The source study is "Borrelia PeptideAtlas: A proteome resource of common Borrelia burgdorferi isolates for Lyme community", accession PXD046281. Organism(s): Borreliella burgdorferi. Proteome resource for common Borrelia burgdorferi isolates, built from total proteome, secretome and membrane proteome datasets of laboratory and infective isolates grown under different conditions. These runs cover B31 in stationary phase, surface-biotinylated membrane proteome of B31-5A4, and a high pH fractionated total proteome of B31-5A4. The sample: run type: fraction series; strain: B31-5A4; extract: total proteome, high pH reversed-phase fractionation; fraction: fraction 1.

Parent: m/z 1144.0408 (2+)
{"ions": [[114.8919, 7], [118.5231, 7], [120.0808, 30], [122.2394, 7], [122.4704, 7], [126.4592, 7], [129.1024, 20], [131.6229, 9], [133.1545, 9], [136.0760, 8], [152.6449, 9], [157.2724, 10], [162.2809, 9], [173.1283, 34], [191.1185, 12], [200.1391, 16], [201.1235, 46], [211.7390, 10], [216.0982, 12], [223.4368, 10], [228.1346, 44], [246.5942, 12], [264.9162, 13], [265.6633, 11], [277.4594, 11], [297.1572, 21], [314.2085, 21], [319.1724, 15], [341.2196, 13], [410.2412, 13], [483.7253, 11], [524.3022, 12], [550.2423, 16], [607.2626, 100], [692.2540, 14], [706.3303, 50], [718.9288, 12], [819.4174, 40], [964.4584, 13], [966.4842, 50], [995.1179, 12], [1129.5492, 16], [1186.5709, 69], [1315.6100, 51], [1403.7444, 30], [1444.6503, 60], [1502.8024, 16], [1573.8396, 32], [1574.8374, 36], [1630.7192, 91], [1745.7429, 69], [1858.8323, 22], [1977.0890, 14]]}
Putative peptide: SLINLDGEEEGYFLVGC[Carbamidomethyl]AGSR isolated at M+1 - highly likely
Chemical formula: C98H152N26O35S | Neutral mass: 2286.067 Da (M+1 peak) | Order not shown by the fragments: S1-L2, G7-E8, C17-A18, G19-R21
Peak labels: 319.1724 -> y3, 550.2423 -> y5, 607.2626 -> y6, 706.3303 -> y7, 819.4174 -> y8, 966.4842 -> y9, 1129.5492 -> y10, 1186.5709 -> y11, 1315.6100 -> y12, 1444.6503 -> y13, 1630.7192 -> y15, 1745.7429 -> y16, 1858.8323 -> y17, 201.1235 -> b2, 314.2085 -> b3, 410.2412 -> b4-H2O, 173.1283 -> a2, 200.1391 -> internal IN-CO, 216.0982 -> internal AGS, 228.1346 -> internal IN, 341.2196 -> internal LIN, 120.0808 -> F immonium, 136.0760 -> Y immonium